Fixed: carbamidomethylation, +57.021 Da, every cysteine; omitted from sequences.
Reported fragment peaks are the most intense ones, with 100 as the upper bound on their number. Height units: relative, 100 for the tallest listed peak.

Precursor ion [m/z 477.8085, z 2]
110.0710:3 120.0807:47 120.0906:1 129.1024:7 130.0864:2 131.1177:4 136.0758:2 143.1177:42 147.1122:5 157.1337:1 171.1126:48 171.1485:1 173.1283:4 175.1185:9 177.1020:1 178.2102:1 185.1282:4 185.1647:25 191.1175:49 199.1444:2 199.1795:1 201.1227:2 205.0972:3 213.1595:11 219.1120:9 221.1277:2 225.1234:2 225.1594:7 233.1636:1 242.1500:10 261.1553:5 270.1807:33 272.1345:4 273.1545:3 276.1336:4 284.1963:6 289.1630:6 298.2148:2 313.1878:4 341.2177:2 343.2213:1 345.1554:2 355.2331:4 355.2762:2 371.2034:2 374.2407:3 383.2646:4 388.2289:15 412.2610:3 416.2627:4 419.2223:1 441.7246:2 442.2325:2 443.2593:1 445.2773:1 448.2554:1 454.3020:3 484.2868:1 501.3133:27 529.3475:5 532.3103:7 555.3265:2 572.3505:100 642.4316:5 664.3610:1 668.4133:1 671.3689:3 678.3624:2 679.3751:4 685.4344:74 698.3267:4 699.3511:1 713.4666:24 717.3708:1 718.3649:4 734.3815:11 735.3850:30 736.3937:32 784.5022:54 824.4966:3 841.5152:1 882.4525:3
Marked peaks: {"143.1177": "a2", "157.1337": "int(IA-CO)", "171.1126": "b2", "171.1485": "int(VV-CO)", "175.1185": "y1", "185.1282": "int(IA)", "185.1647": "int(VI-CO)", "199.1444": "int(VV)", "213.1595": "int(VI)", "270.1807": "b3", "272.1345": "y2-NH3", "284.1963": "int(VIA)", "289.1630": "y2", "298.2148": "int(IAL)", "343.2213": "y6++", "371.2034": "y3-NH3", "383.2646": "b4", "388.2289": "y3", "454.3020": "b5", "484.2868": "y4-NH3", "501.3133": "y4", "555.3265": "y5-NH3", "572.3505": "y5", "668.4133": "y6-NH3", "685.4344": "y6", "784.5022": "y7"}
Sequence: AVVIALVNR (prob. 99%)
PTMs: none
Elemental formula: C43H79N13O11
Calculated mass: 953.6022 Da
Precursor mass error: +0.3 ppm
Share of listed intensity explained: 58%
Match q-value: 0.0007
Peptide ends: one end was not made by the enzyme
Residues the ladder does not order: A1-V2

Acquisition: Sample conditions: run type: standard; material: synthetic tryptic peptide pool. Mass spectrometer Orbitrap Fusion ETD, fragmentation HCD. No biological sample was used; the peptides were synthesised.